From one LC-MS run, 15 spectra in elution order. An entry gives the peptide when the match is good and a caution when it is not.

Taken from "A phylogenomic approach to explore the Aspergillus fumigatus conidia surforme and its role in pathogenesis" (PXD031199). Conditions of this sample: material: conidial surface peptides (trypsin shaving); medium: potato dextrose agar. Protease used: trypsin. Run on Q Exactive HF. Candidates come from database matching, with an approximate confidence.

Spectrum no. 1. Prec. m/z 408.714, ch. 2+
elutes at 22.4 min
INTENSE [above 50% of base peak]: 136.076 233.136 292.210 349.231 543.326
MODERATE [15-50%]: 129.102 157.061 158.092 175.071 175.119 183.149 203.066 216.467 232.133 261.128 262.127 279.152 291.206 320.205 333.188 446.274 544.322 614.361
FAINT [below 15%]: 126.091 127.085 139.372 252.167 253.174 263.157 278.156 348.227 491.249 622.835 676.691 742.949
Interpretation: SDAPIGTR, very high, 99%
Share of listed intensity explained: 30%
Peptide ends: one end was not made by the enzyme
Residues the ladder does not order: S1-D2, G6-T7
Identified fragments: y1-NH3 158.092; a2 175.071; y1 175.119; b2 203.066; y5-H2O 2+ 263.157; y3 333.188; y4 446.274; y5 543.326; y6 614.361

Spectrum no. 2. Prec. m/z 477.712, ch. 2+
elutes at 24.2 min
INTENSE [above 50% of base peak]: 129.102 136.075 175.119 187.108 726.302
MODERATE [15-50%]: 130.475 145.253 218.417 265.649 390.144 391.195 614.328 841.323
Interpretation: LDGYDSER, very high, 99%
Share of listed intensity explained: 43%
Residues the ladder does not order: G3-D5, S6-E7
Identified fragments: imm. Y 136.075; y1 175.119; y3 391.195; y6 726.302; y7 841.323

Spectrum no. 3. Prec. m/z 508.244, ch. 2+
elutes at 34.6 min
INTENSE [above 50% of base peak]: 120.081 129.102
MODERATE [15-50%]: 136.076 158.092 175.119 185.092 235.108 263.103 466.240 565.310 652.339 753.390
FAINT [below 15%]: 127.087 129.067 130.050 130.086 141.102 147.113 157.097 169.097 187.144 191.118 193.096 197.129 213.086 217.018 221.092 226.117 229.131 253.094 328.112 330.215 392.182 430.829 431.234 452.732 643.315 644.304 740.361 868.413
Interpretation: FDTSVGYAR, very high, 99%
Share of listed intensity explained: 68%
Peptide ends: one end was not made by the enzyme
Residues the ladder does not order: G6-A8
Identified fragments: imm. F 120.081; internal VG-CO 129.102; imm. Y 136.076; internal VG 157.097; y1-NH3 158.092; y1 175.119; internal GY-CO 193.096; internal GY 221.092; y2-NH3 229.131; a2 235.108; b2 263.103; y4 466.240; y5 565.310; y6 652.339; y7 753.390; y8 868.413

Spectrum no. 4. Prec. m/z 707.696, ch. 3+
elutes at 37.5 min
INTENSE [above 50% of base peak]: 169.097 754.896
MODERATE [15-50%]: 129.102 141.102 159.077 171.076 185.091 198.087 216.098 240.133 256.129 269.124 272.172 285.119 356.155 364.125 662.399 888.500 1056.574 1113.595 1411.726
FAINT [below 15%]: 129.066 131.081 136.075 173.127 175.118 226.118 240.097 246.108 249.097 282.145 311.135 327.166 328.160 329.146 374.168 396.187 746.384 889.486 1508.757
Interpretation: GASASPAAPPSNGPAPEKYVPR, very high, 99%
Share of listed intensity explained: 78%
Peptide ends: one end was not made by the enzyme
Residues the ladder does not order: G1-A2, A4-S5, P6-A8, P10-N12, P14-A15, P16-E17, K18-V20
Identified fragments: b2 129.066; internal AS-CO 131.081; imm. Y 136.075; internal PA-CO 141.102; internal AS 159.077; internal PA 169.097; y1 175.118; internal SP 185.091; b3-H2O 198.087; b3 216.098; internal GPA 226.118; internal PAA 240.133; internal SAS 246.108; internal ASP 256.129; b4-H2O 269.124; y2 272.172; internal PPS 282.145; internal ASPA 327.166; b5-H2O 356.155; b5 374.168; internal PPSN 396.187; y5 662.399; y14-NH3 2+ 746.384; y14 2+ 754.896; y7 888.500; y9 1056.574; y10 1113.595; y13 1411.726

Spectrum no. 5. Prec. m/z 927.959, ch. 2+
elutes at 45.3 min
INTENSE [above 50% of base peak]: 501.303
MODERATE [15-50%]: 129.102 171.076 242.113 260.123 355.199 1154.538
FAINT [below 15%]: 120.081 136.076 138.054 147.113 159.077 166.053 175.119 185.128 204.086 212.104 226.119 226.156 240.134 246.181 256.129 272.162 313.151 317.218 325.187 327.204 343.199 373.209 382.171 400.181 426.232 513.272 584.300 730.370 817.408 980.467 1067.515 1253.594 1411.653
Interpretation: TSALASAVSSYSGGDPSAVK, very high, 99%
Share of listed intensity explained: 78%
Peptide ends: one end was not made by the enzyme
Residues the ladder does not order: T1-A3, S6-A7, G13-D15, P16-S17
Identified fragments: y1-H2O 129.102; imm. Y 136.076; y1 147.113; internal SA 159.077; b2-H2O 171.076; internal AL 185.128; b3-H2O 242.113; y2 246.181; internal PSA 256.129; b3 260.123; internal SAL 272.162; y3 317.218; internal SALA 343.199; b4-H2O 355.199; b4 373.209; b5-H2O 426.232; y5 501.303; b6-H2O 513.272; b7-H2O 584.300; y8 730.370; y9 817.408; y10 980.467; y11 1067.515; y12 1154.538; y13 1253.594; y15 1411.653

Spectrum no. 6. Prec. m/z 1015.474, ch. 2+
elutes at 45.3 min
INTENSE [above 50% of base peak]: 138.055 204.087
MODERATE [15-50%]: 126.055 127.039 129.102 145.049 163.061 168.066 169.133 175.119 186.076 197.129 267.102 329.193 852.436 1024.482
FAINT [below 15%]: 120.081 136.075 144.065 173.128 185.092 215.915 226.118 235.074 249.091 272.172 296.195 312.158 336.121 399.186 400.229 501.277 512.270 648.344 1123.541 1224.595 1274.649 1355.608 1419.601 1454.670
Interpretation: ISDPVVSYRETVGGESSM[Oxidation]T, low, 60%
Identified fragments: imm. Y 136.075; a2 173.128; y2-H2O 249.091; y2 267.102; y3-H2O 336.121; b5 512.270; y13-CH4SO 1355.608; y13 1419.601; y14-CH4SO 1454.670

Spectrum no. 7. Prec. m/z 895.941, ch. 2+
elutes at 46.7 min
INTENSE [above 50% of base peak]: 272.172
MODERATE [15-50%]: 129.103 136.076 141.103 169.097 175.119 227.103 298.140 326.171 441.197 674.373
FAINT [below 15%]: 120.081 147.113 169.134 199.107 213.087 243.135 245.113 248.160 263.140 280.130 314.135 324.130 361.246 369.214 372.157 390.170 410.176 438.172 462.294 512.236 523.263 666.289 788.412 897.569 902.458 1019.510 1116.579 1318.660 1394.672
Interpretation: APEVDYTLNNPDTLTK, very high, 99%
Share of listed intensity explained: 46%
Peptide ends: one end was not made by the enzyme
Residues the ladder does not order: A1-P2, T7-L8, P11-D12
Identified fragments: y1-H2O 129.103; imm. Y 136.076; a2 141.103; y1 147.113; b2 169.097; y2 248.160; b3-H2O 280.130; b3 298.140; internal PDT 314.135; internal PEV 326.171; y3 361.246; internal PEVD 441.197; y4 462.294; b5 512.236; y6 674.373; y7 788.412; y8 902.458; y10 1116.579; y12 1394.672

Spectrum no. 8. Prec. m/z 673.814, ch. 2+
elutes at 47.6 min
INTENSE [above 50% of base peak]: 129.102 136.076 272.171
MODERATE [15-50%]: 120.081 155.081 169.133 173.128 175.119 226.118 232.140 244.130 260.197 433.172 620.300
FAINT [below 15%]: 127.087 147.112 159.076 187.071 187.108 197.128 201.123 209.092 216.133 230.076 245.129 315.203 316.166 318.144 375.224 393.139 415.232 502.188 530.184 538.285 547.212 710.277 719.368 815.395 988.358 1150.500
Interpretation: VPGYDNYYDKL, moderate, 80%
Identified fragments: imm. Y 136.076; a2 169.133; b2 197.128; y2 260.197; internal PGY 318.144; y3 375.224; internal YDN 393.139; internal PGYD 433.172; y4 538.285; internal PGYDN 547.212; internal PGYDNY 710.277; y6 815.395; y9 1150.500

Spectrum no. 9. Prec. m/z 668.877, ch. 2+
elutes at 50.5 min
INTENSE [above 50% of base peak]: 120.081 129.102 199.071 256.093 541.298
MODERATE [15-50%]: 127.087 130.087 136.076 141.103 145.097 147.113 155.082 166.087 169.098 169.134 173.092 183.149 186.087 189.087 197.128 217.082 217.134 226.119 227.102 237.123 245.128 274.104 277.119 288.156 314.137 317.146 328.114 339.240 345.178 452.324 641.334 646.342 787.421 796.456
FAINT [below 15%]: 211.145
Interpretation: DTGAPIKIPVGPAT, moderate, 75%
Identified fragments: y2-H2O 173.092; a2 189.087; b2-H2O 199.071; b2 217.082; internal GAP 226.119; b3-H2O 256.093; b3 274.104; y3 288.156; internal PIK 339.240; y4 345.178; internal PIKI 452.324; y6 541.298; b8 796.456

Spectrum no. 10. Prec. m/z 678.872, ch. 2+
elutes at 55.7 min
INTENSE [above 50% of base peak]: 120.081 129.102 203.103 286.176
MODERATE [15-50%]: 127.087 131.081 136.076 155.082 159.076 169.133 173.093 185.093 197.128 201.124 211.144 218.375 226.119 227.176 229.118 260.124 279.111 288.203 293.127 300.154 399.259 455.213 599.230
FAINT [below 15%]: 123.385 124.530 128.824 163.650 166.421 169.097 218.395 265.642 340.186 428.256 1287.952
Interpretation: TALLLDQTQLGPS, high, 90%
Share of listed intensity explained: 29%
Peptide ends: one end was not made by the enzyme
Residues the ladder does not order: T1-A2, L5-L10, P12-S13
Identified fragments: b2-H2O 155.082; b2 173.093; y2-H2O 185.093; y2 203.103; y3 260.124; b3 286.176; b4 399.259

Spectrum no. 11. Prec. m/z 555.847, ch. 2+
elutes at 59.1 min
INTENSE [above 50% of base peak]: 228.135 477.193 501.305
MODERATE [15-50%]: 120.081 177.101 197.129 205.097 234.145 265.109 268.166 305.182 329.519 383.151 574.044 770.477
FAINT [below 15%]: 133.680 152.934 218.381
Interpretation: GGLLGVIPVASK, high, 90%
Share of listed intensity explained: 44%
Peptide ends: one end was not made by the enzyme
Residues the ladder does not order: G1-L3, G5-I7, P8-V9, S11-K12
Identified fragments: b3 228.135; y2 234.145; internal PVA 268.166; y3 305.182; y5 501.305; y8 770.477

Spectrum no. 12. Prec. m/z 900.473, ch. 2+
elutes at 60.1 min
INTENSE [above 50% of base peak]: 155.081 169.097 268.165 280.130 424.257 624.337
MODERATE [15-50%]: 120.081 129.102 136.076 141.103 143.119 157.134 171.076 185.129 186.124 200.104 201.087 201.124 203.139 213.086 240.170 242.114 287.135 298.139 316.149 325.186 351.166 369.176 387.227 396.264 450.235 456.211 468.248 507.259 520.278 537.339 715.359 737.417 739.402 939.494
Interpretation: EAPAVGVISDISAQTSALA, high, 90%
Share of listed intensity explained: 53%
Peptide ends: one end was not made by the enzyme
Residues the ladder does not order: E1-A2, G6-V7, S9-D10, I11-A17, L18-A19
Identified fragments: y2-H2O 185.129; b2 201.087; y2 203.139; internal PAV 268.165; b3-H2O 280.130; internal SAQ 287.135; b3 298.139; internal ISD 316.149; internal PAVG 325.186; b4-H2O 351.166; b4 369.176; internal PAVGV 424.257; b5-H2O 450.235; b5 468.248; b6-H2O 507.259; internal PAVGVI 537.339; b7 624.337; b8 737.417; b10 939.494

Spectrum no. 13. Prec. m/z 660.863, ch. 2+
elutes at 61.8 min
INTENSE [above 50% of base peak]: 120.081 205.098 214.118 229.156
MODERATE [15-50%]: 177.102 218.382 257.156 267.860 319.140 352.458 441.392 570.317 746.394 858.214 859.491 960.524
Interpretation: VNFTIEEIRSL, high, 90%
Share of listed intensity explained: 38%
Peptide ends: one end was not made by the enzyme
Residues the ladder does not order: V1-N2, E6-L11
Identified fragments: imm. F 120.081; b2 214.118; y6 746.394; y7 859.491; y8 960.524

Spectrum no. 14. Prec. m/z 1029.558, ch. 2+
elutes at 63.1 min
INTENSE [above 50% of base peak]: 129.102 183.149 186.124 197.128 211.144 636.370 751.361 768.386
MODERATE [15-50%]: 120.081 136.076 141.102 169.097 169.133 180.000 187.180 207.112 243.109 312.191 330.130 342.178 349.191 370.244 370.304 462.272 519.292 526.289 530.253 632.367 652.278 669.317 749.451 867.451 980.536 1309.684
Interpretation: VPLTDNQVIEEALGKYGIV, high, 90%
Share of listed intensity explained: 48%
Peptide ends: one end was not made by the enzyme
Residues the ladder does not order: V1-P2, L3-D5, N6-Q7, E10-A12, G14-V19
Identified fragments: imm. Y 136.076; a2 169.133; b2 197.128; internal PLT 312.191; internal EEA 330.130; internal NQV 342.178; internal ALGK 370.244; internal LGKY 462.272; b5 526.289; y6 636.370; internal PLTDNQ 669.317; y7 749.451; b7-NH3 751.361; b7 768.386; b8 867.451; b9 980.536; b12 1309.684

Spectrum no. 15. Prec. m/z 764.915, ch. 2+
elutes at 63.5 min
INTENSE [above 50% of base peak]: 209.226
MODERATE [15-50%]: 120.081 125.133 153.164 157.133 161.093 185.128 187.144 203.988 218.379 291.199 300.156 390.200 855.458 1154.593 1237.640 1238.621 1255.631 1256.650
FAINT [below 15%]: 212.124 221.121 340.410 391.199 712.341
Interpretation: LADLLERDLDTIAA, high, 85%
Share of listed intensity explained: 38%
Peptide ends: one end was not made by the enzyme
Residues the ladder does not order: L1-A2, L4-D10
Identified fragments: a2 157.133; y2 161.093; b2 185.128; b3 300.156; b10 1154.593; b11-H2O 1237.640; b11-NH3 1238.621; b11 1255.631